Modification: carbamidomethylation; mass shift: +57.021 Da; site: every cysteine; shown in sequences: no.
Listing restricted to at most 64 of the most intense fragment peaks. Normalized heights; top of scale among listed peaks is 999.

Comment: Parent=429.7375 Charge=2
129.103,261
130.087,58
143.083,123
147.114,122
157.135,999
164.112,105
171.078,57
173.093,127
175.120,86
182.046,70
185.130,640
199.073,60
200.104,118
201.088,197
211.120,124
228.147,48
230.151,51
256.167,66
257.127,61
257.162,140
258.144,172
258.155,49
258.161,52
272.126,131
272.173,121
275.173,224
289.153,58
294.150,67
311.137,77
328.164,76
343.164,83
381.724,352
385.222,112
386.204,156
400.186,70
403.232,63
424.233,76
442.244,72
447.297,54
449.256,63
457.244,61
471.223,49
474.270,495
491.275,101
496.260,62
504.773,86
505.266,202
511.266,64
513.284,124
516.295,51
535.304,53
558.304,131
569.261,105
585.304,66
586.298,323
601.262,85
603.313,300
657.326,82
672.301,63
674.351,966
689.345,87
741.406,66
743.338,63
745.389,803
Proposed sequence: LAAEAQQK
Reliability: very strong, 99%
Elemental formula: C36H63N11O13
Matched intensity: 67%
Backbone bonds with an ion: 7 of 7
Neutral mass: 857.460 Da
Residues whose order the peaks leave open: none
Fragment ions:
129.103,261 (y1-H2O)
130.087,58 (y1-NH3)
143.083,123 (int AA)
147.114,122 (y1)
157.135,999 (a2)
164.112,105 (?)
171.078,57 (?)
173.093,127 (int AE-CO)
175.120,86 (?)
182.046,70 (?)
185.130,640 (b2)
199.073,60 (?)
200.104,118 (int AQ)
201.088,197 (int AE)
211.120,124 (?)
228.147,48 (?)
230.151,51 (?)
256.167,66 (b3)
257.127,61 (int QQ)
257.162,140 (y2-H2O)
258.144,172 (y2-NH3)
258.155,49 (?)
258.161,52 (?)
272.126,131 (int AAE)
272.173,121 (?)
275.173,224 (y2)
289.153,58 (?)
294.150,67 (?)
311.137,77 (?)
328.164,76 (int AQQ)
343.164,83 (int AAEA)
381.724,352 (?)
385.222,112 (y3-H2O)
386.204,156 (y3-NH3)
400.186,70 (int AEAQ)
403.232,63 (y3)
424.233,76 (?)
442.244,72 (?)
447.297,54 (?)
449.256,63 (?)
457.244,61 (y4-NH3)
471.223,49 (?)
474.270,495 (y4)
491.275,101 (?)
496.260,62 (?)
504.773,86 (?)
505.266,202 (?)
511.266,64 (?)
513.284,124 (?)
516.295,51 (?)
535.304,53 (?)
558.304,131 (?)
569.261,105 (?)
585.304,66 (y5-H2O)
586.298,323 (?)
601.262,85 (?)
603.313,300 (y5)
657.326,82 (y6-NH3)
672.301,63 (?)
674.351,966 (y6)
689.345,87 (?)
741.406,66 (?)
743.338,63 (?)
745.389,803 (y7)

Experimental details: Sample from Trichoplusia ni. The sample: strain: High Five cells; material: purified recombinant human UBR4/KCMF1/CALM1 complex with copurified insect proteins; extract: HisTrap affinity and size-exclusion purification. Cleavage enzyme: trypsin. Spectra from Orbitrap Exploris 480, fragmentation method HCD.